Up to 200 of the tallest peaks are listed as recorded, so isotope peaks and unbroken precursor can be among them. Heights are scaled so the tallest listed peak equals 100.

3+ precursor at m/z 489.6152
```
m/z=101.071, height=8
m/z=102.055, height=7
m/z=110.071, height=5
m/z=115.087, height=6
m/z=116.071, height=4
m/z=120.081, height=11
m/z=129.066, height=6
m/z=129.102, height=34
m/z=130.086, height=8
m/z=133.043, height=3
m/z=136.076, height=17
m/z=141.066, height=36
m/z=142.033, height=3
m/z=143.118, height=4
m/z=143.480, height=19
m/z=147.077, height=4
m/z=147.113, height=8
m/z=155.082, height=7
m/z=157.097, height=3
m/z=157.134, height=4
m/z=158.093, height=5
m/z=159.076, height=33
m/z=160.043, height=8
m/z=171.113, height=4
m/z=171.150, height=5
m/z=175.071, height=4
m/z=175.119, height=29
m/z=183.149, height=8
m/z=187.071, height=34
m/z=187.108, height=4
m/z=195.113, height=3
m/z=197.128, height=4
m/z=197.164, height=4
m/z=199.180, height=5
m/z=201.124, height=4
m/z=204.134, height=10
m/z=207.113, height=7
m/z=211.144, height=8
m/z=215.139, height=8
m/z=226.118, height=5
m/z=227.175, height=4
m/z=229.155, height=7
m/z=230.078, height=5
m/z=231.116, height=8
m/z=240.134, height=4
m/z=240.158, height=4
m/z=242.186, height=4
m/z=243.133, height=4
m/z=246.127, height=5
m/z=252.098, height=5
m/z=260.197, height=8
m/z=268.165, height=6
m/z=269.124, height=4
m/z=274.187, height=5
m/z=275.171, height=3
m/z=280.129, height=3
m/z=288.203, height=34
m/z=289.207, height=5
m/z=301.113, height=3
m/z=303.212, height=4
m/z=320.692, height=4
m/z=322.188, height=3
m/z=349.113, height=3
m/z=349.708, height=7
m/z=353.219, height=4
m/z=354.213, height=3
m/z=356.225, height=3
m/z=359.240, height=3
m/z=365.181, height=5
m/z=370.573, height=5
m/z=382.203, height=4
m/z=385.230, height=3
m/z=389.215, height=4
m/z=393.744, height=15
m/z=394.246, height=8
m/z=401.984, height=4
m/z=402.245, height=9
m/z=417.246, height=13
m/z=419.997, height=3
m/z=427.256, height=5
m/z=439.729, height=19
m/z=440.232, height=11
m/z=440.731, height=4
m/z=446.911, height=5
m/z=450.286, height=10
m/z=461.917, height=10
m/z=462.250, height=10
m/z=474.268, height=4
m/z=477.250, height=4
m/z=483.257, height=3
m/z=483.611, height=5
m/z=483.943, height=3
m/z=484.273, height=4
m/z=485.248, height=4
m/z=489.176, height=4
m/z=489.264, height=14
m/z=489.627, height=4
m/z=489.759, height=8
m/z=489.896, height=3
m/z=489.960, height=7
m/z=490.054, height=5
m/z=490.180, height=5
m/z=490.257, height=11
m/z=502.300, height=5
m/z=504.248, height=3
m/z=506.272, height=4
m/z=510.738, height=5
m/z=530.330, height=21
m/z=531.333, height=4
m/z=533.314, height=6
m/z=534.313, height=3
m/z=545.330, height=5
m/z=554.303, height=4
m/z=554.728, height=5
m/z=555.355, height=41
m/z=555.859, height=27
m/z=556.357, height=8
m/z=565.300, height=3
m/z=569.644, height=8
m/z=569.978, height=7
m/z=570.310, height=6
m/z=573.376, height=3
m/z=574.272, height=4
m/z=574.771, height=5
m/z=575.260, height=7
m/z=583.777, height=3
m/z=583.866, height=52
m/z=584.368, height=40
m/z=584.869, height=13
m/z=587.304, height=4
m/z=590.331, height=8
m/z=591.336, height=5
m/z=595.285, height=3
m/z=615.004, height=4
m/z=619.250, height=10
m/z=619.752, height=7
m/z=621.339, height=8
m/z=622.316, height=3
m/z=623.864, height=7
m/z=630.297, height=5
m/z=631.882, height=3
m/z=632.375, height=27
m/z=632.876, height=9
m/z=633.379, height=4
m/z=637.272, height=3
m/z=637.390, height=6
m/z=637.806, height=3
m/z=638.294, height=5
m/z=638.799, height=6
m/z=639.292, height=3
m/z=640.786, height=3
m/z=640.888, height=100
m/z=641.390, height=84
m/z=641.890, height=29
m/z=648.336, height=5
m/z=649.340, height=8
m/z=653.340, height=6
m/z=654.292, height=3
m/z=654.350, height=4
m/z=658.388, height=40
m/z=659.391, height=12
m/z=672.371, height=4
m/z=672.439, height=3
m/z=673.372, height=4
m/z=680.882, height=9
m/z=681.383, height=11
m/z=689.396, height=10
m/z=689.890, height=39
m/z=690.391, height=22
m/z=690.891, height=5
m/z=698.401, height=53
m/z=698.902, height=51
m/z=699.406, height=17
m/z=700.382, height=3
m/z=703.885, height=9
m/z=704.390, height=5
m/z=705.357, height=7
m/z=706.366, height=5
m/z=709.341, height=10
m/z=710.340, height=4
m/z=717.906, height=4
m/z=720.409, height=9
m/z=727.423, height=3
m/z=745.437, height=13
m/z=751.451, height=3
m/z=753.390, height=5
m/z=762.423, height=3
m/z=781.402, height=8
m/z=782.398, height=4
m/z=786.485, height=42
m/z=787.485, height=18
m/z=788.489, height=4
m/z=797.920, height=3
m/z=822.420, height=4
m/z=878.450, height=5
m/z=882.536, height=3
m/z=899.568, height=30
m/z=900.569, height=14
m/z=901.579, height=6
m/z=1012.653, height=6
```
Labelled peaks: 101.071 -> Q immonium, 102.055 -> E immonium, 155.082 -> internal GP, 158.093 -> y1-NH3, 159.076 -> a2, 175.119 -> y1, 183.149 -> internal PI-CO, 187.071 -> b2, 199.180 -> internal II-CO, 211.144 -> internal PI, 215.139 -> internal LE-CO, 227.175 -> internal II, 230.078 -> internal DN, 242.186 -> internal IK, 243.133 -> internal LE, 268.165 -> internal GPI, 269.124 -> internal NGP, 288.203 -> y2, 289.207 -> y2 13C, 301.113 -> b3, 320.692 -> y5-H2O++, 385.230 -> y6-NH3++, 393.744 -> y6++, 394.246 -> y6++ 13C, 417.246 -> y3, 450.286 -> y7++, 483.611 -> precursor-H2O+++, 483.943 -> precursor-H2O+++ 13C, 530.330 -> y4, 531.333 -> y4 13C, 555.355 -> y9++, 555.859 -> y9++ 13C, 556.357 -> y9++ 13C2, 583.866 -> y10++, 584.368 -> y10++ 13C, 584.869 -> y10++ 13C2, 631.882 -> y11-H2O++, 632.375 -> y11-NH3++, 632.876 -> y11-NH3++ 13C, 633.379 -> y11-NH3++ 13C2, 640.888 -> y11++, 641.390 -> y11++ 13C, 641.890 -> y11++ 13C2, 658.388 -> y5, 659.391 -> y5 13C, 689.396 -> y12-H2O++, 689.890 -> y12-NH3++, 690.391 -> y12-NH3++ 13C, 690.891 -> y12-NH3++ 13C2, 698.401 -> y12++, 698.902 -> y12++ 13C, 699.406 -> y12++ 13C2, 786.485 -> y6, 787.485 -> y6 13C, 788.489 -> y6 13C2, 882.536 -> y7-NH3, 899.568 -> y7, 900.569 -> y7 13C, 901.579 -> y7 13C2, 1012.653 -> y8
Potential peptides: {"ADNGPIIKQLEIR": "very high"}
PTMs: none | Formula: C64H111N19O20 | Calculated monoisotopic mass: 1465.8253 Da | Mass error: -1.0 ppm | Explained intensity: 57% | Neutral mass: 1465.824 Da

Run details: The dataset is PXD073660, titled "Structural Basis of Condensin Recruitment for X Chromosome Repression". The sample material stems from Caenorhabditis elegans. The study asks how the C. elegans dosage compensation condensin IDC is recruited to the X chromosomes and identifies SDC-3 as an adaptor binding the DPY-27 elbow. Purified recombinant condensin IDC subcomplexes and SDC-3 fragments were cross-linked with BS3 and analysed by cross-linking mass spectrometry to support cryo-EM structural modelling. Recorded for this sample: treatment: BS3 cross-linking; dose: 0.5 mM BS3; extract: in-gel trypsin digest of cross-linked bands. Proteolytic enzyme: trypsin. Data acquired on Orbitrap Ascend.